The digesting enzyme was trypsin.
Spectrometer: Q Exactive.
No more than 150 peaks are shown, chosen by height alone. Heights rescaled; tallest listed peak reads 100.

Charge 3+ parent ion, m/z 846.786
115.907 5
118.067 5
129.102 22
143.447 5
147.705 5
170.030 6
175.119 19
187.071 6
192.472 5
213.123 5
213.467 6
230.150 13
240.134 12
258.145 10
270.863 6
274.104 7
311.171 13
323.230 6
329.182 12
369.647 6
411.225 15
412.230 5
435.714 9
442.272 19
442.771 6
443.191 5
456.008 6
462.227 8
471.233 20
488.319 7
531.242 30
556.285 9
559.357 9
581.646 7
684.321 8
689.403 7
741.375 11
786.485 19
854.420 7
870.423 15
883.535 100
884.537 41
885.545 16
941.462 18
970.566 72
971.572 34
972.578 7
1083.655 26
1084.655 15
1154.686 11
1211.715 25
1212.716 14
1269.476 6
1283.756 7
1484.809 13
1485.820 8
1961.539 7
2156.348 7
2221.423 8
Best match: (cam)-VTASDPLEALGSEGALSPGGLASLLR
Match confidence: fair
Measured neutral mass: 2537.336 Da
Annotation: 175.119 [y1] | 488.319 [y4] | 559.357 [y5] | 786.485 [y8] | 883.535 [y9] | 442.272 [y9²⁺] | 970.566 [y10] | 1083.655 [y11] | 1154.686 [y12] | 1211.715 [y13] | 1484.809 [y16] | 258.145 [b2] | 329.182 [b3] | 531.242 [b5] | 741.375 [b7] | 870.423 [b8] | 941.462 [b9] | 240.134 [b2-H2O] | 311.171 [b3-H2O] | 129.102 [a1] | 230.150 [a2] | 187.071 [int. EG] | 274.104 [int. ASD] | 411.225 [int. PLEA] | 412.230 [int. PLEA iso1] | 442.771 [y9²⁺ iso1] | 884.537 [y9 iso1] | 885.545 [y9 iso2] | 971.572 [y10 iso1] | 972.578 [y10 iso2] | 1084.655 [y11 iso1] | 1212.716 [y13 iso1] | 1485.820 [y16 iso1]